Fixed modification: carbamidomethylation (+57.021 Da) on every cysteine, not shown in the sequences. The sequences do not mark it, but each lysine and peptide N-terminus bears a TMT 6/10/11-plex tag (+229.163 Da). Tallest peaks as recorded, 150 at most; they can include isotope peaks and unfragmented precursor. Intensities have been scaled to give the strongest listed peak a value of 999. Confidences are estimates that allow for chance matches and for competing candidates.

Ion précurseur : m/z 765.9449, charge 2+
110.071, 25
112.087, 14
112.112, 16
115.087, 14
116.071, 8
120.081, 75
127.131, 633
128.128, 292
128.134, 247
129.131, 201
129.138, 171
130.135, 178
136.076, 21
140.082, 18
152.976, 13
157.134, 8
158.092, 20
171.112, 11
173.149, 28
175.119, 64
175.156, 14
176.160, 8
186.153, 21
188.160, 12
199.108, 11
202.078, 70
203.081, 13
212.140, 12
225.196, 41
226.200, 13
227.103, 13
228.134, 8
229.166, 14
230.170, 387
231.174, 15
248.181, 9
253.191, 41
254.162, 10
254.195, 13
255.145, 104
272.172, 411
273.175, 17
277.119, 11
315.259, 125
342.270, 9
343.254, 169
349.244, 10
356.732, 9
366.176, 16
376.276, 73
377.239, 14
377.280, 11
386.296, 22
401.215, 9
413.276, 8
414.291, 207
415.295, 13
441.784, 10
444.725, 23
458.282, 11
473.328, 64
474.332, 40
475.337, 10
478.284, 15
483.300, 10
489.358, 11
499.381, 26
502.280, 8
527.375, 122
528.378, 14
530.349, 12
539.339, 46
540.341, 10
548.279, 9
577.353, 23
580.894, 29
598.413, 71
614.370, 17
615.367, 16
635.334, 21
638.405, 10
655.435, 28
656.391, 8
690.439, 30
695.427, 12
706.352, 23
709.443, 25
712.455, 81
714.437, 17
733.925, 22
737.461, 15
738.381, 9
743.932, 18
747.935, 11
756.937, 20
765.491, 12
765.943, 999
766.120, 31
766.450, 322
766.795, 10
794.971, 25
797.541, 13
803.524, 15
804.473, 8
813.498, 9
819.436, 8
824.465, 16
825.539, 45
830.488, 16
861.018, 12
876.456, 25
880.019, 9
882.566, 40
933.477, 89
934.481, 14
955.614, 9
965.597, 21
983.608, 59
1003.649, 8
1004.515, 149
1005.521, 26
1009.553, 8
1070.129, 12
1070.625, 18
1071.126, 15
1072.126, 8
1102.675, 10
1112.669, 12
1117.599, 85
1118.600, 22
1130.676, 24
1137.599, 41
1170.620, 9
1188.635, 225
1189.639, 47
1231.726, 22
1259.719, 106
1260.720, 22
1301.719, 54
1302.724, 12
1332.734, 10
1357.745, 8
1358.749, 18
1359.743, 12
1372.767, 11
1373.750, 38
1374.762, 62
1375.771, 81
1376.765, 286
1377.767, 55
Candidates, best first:
1. IAIAGGLGTFEPR (prob. 99%)
Modified residues: only the fixed ones
Error: -1.1 ppm
Share of listed intensity explained: 75%
Residues whose order the peaks leave open: none
Marked peaks: 112.087 immonium R-NH3; 120.081 immonium F; 127.131 tag reporter; 128.128 tag reporter; 128.134 tag reporter; 129.131 tag reporter; 129.138 tag reporter; 130.135 tag reporter; 158.092 y1-NH3+; 171.112 internal-GL; 175.119 y1+; 199.108 internal-EP-CO; 227.103 internal-EP; 228.134 internal-GGL; 230.170 intact tag; 231.174 intact tag 13C; 254.162 y2-H2O+; 255.145 y2-NH3+; 272.172 y2+; 273.175 y2+ 13C; 277.119 internal-FE; 315.259 a1+; 343.254 b1+; 386.296 a2+; 401.215 y3+; 414.291 b2+; 415.295 b2+ 13C; 499.381 a3+; 527.375 b3+; 528.378 b3+ 13C; 548.279 y4+; 598.413 b4+; 655.435 b5+; 706.352 y6+; 712.455 b6+; 756.937 parent-H2O++; 765.943 parent++; 766.450 parent++ 13C; 797.541 a7+; 819.436 y7+; 825.539 b7+; 876.456 y8+; 882.566 b8+; 933.477 y9+; 934.481 y9+ 13C; 955.614 a9+; 965.597 b9-H2O+; 983.608 b9+; 1004.515 y10+; 1005.521 y10+ 13C; 1102.675 a10+; 1112.669 b10-H2O+; 1117.599 y11+; 1118.600 y11+ 13C; 1130.676 b10+; 1170.620 y12-H2O+; 1188.635 y12+; 1189.639 y12+ 13C; 1231.726 a11+; 1259.719 b11+; 1260.720 b11+ 13C

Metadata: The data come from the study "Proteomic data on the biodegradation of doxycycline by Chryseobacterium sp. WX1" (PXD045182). The sample analysed here came from Chryseobacterium sp. P567. Experimental condition: strain: WX1; material: cells; time: 24 h; medium: doxycycline degradation medium. Protein cleavage by trypsin. Fragment spectra were generated by HCD and measured on Orbitrap Exploris 480.